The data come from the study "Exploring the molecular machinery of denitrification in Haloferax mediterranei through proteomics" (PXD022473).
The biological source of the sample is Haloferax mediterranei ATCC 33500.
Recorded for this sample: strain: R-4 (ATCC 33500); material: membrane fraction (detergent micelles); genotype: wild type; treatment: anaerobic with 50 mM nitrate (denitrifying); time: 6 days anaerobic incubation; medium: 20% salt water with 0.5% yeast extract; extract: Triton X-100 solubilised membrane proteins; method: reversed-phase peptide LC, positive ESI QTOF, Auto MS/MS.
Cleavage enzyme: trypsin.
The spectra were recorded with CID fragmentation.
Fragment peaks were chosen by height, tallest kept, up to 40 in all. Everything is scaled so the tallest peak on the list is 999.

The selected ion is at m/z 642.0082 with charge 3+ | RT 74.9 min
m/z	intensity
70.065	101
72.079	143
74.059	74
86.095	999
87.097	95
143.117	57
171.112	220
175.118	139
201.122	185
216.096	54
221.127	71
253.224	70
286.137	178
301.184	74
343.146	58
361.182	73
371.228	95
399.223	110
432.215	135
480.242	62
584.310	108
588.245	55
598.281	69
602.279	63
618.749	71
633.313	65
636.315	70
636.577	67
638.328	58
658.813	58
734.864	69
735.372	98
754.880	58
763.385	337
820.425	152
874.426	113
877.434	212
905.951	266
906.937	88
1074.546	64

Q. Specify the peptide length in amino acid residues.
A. Residues: 19.

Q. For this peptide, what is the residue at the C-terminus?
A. R, that is, arginine.

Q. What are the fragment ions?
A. 175.118 y1 +R | 361.182 y3 +GE | 432.215 y4 +A | 874.426 y8 | 1074.546 y10 +SI | 734.864 y14²⁺ | 763.385 y15²⁺ +G | 877.434 y17²⁺ +DL | 905.951 y18²⁺ +G | 171.112 b2 +IG | 286.137 b3 +D | 399.223 b4 +L | 754.880 y15-NH3²⁺ | 143.117 a2 | 371.228 a4 | 636.315 parent-NH3³⁺ | 201.122 internal-TV | 216.096 internal-GGT | 72.079 immonium V | 74.059 immonium T | 86.095 immonium L/I | 87.097 immonium L/I 13C | 735.372 y14²⁺ 13C

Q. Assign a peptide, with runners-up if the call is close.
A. IGDLGGTVHSIDEVVAGER, probability 90%

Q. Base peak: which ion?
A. Assignment for m/z 86.095: immonium L/I, i.e. the immonium ion of leucine or isoleucine.

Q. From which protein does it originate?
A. DUF211 domain-containing protein (HFX_2855, I3R8G5), residues 67 to 85.